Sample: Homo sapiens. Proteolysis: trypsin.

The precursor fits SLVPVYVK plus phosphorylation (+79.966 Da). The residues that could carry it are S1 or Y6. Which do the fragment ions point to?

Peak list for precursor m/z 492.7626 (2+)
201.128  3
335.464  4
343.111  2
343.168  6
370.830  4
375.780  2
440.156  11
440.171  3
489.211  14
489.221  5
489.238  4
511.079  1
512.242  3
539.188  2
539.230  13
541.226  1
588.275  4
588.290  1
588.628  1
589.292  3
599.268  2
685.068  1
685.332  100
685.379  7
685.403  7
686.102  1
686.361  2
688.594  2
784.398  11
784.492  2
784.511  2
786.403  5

Checked against y3 at 489.211, y5 at 685.332 and y6 at 784.398: Y6 fits, no fit for S1. Modified at Y6: SLVPVY[Phospho]VK.

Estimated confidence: high
Peak assignments: 489.211 (y3 +Y[Phospho]VK), 588.275 (y4 +V), 685.332 (y5 +P), 343.168 (y5²⁺), 784.398 (y6 +V), 440.156 (int(PVY[Phospho]))